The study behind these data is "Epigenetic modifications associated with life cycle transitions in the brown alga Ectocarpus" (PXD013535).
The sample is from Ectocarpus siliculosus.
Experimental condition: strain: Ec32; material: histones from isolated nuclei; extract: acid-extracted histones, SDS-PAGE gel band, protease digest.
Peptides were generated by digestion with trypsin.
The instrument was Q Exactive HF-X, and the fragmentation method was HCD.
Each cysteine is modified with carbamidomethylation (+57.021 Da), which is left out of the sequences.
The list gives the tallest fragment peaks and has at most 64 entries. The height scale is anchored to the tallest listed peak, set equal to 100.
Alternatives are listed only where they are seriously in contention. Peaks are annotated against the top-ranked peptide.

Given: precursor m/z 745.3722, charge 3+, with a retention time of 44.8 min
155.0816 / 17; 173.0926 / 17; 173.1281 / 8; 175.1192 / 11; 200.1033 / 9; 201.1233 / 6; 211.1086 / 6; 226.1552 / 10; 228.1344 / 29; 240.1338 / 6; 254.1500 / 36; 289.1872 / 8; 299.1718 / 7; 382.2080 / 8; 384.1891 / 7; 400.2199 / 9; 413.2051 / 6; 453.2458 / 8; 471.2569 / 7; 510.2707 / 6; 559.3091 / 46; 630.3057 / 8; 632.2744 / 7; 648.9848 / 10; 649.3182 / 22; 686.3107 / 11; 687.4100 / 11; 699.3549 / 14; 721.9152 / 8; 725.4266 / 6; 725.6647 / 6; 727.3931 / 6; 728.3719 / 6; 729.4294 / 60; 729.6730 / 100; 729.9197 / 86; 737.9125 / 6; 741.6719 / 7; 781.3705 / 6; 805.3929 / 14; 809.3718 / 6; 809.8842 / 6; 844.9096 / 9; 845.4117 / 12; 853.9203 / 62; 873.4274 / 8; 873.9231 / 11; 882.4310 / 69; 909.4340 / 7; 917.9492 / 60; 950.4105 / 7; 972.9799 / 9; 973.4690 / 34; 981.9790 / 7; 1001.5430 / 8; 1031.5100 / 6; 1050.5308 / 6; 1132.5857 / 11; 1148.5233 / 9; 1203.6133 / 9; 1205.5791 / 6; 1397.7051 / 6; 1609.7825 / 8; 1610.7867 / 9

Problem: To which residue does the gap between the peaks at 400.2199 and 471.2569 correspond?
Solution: A gap of 71.0370 fits alanine (A), residue mass 71.0371.

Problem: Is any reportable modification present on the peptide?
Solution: None.

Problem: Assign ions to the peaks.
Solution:
| m/z | ion |
|---|---|
| 559.3091 | y5 |
| 687.4100 | y6 +K |
| 1001.5430 | y8 +WQ |
| 1132.5857 | y9 +M |
| 1203.6133 | y10 +A |
| 1397.7051 | y12 +GH |
| 699.3549 | y12 2+ |
| 1609.7825 | y14 +PD |
| 805.3929 | y14 2+ |
| 853.9203 | y15 2+ +P |
| 882.4310 | y16 2+ +G |
| 917.9492 | y17 2+ +A |
| 981.9790 | y18 2+ +Q |
| 173.0926 | b2 +AT |
| 400.2199 | b4 +VQ |
| 471.2569 | b5 +A |
| 844.9096 | y15-H2O 2+ |
| 845.4117 | y15-NH3 2+ |
| 873.4274 | y16-H2O 2+ |
| 873.9231 | y16-NH3 2+ |
| 909.4340 | y17-NH3 2+ |
| 972.9799 | y18-H2O 2+ |
| 973.4690 | y18-NH3 2+ |
| 155.0816 | b2-H2O |
| 254.1500 | b3-H2O |
| 382.2080 | b4-H2O |
| 453.2458 | b5-H2O |
| 510.2707 | b6-H2O |
| 173.1281 | internal TV-CO |
| 200.1033 | internal QA |
| 201.1233 | internal TV |
| 226.1552 | internal KP |
| 228.1344 | internal VQ |
| 299.1718 | internal VQA |
| 413.2051 | internal PSLD |
| 1610.7867 | y14 isotope |

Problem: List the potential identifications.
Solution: ATVQAGPPDGHAMWQKPSLDK
Assignment confidence: 99%
Not ruled out: none in contention

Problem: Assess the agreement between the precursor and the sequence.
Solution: Calculated m/z 745.3723 implies an error of -0.1 ppm.

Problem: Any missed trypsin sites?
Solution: It has none.

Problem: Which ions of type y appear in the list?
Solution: y5, y6, y8, y9, y10, y12, y14, y15, y16, y17 and y18.